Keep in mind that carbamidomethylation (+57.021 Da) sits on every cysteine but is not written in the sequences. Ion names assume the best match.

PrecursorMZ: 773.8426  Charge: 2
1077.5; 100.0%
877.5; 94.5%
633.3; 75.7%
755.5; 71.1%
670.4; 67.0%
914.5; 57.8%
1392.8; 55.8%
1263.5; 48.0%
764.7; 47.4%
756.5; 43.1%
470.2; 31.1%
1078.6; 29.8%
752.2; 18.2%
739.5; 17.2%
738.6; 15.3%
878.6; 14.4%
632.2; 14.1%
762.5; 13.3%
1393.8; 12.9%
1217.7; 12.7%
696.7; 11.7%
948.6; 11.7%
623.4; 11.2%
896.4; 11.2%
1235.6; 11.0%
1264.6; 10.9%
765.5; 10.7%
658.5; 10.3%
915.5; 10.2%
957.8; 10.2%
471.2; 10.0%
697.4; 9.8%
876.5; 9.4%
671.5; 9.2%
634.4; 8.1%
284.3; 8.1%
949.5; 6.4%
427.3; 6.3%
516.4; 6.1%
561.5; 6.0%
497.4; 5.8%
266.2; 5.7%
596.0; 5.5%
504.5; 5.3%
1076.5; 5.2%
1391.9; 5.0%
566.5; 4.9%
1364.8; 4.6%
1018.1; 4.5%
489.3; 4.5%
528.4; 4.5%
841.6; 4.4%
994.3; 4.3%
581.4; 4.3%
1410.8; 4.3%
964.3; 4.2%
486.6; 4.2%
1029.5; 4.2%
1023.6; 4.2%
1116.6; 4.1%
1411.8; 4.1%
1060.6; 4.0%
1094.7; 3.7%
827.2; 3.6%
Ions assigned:
* 284.3 = y2
* 470.2 = y3
* 670.4 = y5
* 914.5 = y7
* 1029.5 = y8
* 1116.6 = y9
* 1217.7 = y10
* 633.3 = b5
* 762.5 = b6
* 877.5 = b7
* 948.6 = b8
* 1077.5 = b9
* 1263.5 = b10
* 1392.8 = b11
* 266.2 = y2-H2O
* 581.4 = y4-H2O
* 896.4 = y7-H2O
* 1060.6 = b9-NH3
* 1235.6 = a10
* 764.7 = precursor-H2O 2+
* 471.2 = y3 iso1
* 634.4 = b5 iso1
* 671.5 = y5 iso1
* 878.6 = b7 iso1
* 915.5 = y7 iso1
* 949.5 = b8 iso1
* 1078.6 = b9 iso1
* 1264.6 = b10 iso1
* 1393.8 = b11 iso1
Peptide: YR[+10.0083]TSDEDAEWEK[+8.0142]
Reliability: 99%
Modified residues: a heavy SILAC label on R2 and a heavy SILAC label on K12 | Chemical formula: C53[13C]12H93N11[15N]6O26 | Precursor mass error: +0.3 ppm | Matched intensity: 69% | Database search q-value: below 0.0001 | Organism: Staphylococcus aureus | Neutral mass: 1545.671 Da

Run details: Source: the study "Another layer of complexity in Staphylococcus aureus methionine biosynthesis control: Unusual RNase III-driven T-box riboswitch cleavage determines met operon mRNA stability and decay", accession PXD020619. The sample was sourced from Staphylococcus aureus subsp. aureus str. Newman. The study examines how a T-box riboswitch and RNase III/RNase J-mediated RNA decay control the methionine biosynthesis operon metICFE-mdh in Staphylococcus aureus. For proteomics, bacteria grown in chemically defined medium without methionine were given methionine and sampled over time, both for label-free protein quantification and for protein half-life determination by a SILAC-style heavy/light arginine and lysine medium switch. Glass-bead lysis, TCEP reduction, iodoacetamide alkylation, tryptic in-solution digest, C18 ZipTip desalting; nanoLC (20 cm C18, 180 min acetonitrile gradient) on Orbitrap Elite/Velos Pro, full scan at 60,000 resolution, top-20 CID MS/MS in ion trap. The sample: strain: Newman; material: cells; medium: chemically defined medium without methionine; treatment: methionine addition after methionine deprivation; dose: 10 mM methionine. The sample was digested using trypsin. MS2 resolution: low (0.5 m/z tolerance).